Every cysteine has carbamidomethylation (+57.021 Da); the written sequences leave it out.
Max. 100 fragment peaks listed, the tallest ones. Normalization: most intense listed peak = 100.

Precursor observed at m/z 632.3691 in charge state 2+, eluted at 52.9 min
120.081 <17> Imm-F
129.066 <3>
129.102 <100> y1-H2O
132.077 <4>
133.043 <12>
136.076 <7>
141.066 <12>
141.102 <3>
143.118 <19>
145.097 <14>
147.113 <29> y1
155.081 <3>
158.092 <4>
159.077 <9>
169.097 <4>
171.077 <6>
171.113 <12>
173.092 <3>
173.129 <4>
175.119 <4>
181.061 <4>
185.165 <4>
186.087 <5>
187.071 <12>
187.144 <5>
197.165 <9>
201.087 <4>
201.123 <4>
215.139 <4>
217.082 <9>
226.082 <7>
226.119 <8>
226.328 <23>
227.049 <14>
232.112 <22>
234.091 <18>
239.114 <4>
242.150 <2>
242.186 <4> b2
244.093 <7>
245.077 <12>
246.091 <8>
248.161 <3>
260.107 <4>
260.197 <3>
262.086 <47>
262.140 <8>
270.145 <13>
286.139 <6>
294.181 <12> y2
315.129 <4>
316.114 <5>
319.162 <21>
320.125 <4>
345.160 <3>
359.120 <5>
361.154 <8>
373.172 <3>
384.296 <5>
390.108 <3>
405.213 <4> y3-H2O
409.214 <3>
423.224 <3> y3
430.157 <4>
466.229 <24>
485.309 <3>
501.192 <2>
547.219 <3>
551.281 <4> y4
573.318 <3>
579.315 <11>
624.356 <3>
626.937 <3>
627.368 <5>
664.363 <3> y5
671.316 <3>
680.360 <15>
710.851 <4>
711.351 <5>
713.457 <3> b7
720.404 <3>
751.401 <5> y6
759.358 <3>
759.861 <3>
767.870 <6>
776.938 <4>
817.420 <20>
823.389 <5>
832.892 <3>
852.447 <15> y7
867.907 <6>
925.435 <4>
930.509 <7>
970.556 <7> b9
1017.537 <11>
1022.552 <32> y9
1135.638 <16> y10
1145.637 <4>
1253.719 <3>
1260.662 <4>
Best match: KLGITSLQEFK
Estimated probability: 0.99
Molecular formula: C58H98N14O17; Matched intensity: 29%; Protein match: Tumor protein D52 (Tpd52, A0ABK0LBP7); Neutral mass: 1262.724 Da; Stretches of unproven order: G3-I4
Probable co-eluting peptide: TCVADENAENCDKSIHTLFGDK (4+), giving b2 (262.086), y2 (262.140), y3 (319.162), b3 (361.154), y4 (466.229), b5 (547.219), y5 (579.315), y6 (680.360), y7 (817.420), y8 (930.509), y9 (1017.537), y10 (1145.637), y11 (1260.662)

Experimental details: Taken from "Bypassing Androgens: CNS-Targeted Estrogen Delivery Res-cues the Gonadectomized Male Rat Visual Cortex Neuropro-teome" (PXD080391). The sample was prepared from Rattus norvegicus. Experimental condition: strain: Brown Norway; material: visual cortex. enzyme=trypsin. Instrument: Orbitrap Exploris 480.